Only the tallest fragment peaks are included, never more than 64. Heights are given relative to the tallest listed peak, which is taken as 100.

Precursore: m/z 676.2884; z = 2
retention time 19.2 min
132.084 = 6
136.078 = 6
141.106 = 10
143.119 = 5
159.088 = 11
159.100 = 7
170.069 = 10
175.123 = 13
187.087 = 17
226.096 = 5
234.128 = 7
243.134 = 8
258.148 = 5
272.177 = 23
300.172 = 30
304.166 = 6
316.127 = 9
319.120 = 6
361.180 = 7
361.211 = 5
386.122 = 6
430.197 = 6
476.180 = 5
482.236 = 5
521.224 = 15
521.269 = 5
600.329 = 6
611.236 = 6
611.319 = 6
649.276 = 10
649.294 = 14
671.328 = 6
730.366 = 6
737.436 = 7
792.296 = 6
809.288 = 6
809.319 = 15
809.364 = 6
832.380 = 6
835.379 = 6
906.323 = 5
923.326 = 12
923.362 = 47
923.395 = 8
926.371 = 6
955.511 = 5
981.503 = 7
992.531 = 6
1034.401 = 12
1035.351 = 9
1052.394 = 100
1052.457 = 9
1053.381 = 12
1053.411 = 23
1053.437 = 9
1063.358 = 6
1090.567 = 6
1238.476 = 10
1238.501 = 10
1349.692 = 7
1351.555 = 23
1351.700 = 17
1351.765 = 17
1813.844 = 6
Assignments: 521.224 -> y3 | 649.294 -> y4 | 809.319 -> y5 | 923.362 -> y6 | 1052.394 -> y7 | 1238.476 -> y8 | 300.172 -> b2 | 792.296 -> y5-NH3 | 906.323 -> y6-NH3 | 1034.401 -> y7-H2O | 611.236 -> y8-NH3^2 | 272.177 -> a2
First choice: LWENC(+57.02)QC(+57.02)WR
Confidence in the match: 0.99
Mods: carbamidomethylation on C5 and carbamidomethylation on C7
Formula: C58H82N18O16S2
Calculated mass: 1350.5598 Da
Explained intensity: 40%

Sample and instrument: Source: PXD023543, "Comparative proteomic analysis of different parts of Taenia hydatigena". Taxon: Taenia hydatigena. The peptides result from digestion with trypsin. Note that the instrument was TripleTOF 5600.